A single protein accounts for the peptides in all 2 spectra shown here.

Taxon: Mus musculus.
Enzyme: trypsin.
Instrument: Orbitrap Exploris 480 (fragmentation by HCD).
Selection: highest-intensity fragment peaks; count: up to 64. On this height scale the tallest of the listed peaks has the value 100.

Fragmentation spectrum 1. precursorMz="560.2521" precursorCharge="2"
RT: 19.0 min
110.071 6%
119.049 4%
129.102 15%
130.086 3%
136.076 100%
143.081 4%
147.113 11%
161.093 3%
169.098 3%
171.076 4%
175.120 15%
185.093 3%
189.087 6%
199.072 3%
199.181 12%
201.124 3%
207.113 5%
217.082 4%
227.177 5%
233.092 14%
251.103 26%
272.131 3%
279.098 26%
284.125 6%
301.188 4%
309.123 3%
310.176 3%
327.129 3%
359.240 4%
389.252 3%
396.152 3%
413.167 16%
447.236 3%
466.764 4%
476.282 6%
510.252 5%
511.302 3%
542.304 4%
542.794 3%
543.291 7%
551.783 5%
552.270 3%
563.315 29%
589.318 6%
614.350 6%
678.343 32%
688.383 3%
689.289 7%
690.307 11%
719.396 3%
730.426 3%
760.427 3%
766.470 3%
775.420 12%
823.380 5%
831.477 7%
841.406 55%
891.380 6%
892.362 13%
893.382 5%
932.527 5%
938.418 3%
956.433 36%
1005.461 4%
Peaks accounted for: 175.120: y1, 389.252: y3, 476.282: y4, 563.315: y5, 678.343: y6, 841.406: y7, 956.433: y8, 279.098: b2, 938.418: y8-18, 251.103: a2, 161.093: int. ST-28, 171.076: int. ST-18, 189.087: int. ST, 136.076: imm(Y)
Putative peptide: YDYDSSTIR, 0.99

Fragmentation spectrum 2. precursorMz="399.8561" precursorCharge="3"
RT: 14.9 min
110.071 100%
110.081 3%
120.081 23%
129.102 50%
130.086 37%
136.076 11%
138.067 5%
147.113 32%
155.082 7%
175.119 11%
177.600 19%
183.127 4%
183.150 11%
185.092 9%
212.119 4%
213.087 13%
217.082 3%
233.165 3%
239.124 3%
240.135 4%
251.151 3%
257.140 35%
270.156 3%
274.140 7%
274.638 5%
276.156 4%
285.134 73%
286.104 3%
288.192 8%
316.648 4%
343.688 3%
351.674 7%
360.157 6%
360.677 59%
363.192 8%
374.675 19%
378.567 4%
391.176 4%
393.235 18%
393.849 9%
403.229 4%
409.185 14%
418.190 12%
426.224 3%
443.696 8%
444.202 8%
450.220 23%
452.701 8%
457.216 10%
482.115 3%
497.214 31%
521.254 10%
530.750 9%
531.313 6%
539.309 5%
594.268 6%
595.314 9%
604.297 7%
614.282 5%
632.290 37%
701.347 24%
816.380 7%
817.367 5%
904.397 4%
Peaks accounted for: 147.113: y1, 276.156: y2, 363.192: y3, 450.220: y4, 521.254: y5, 604.297: y6, 701.347: y7, 816.380: y8, 457.216: y9^2+, 530.750: y10^2+, 285.134: b2, 497.214: b4, 594.268: b5, 374.675: b7^2+, 418.190: b8^2+, 129.102: y1-18, 130.086: y1-17, 817.367: b8-18, 409.185: b8-18^2+, 904.397: b9-18, 452.701: b9-18^2+, 257.140: a2, 393.849: p-18^3+, 155.082: int. T[Dehydrated]A, 185.092: int. PD-28, 213.087: int. PD, 217.082: int. SE, 360.157: int. FPD, 110.071: imm(H), 120.081: imm(F)
Putative peptide: HFPDPT[Dehydrated]ASSEK, 0.90

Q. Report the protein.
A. Protein Niban 1 (Niban1, Q3UW53).

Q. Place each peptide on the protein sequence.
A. HFPDPTASSEK (139-149), YDYDSSTIR (483-491).

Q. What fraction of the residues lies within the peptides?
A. 20/926 residues (2%).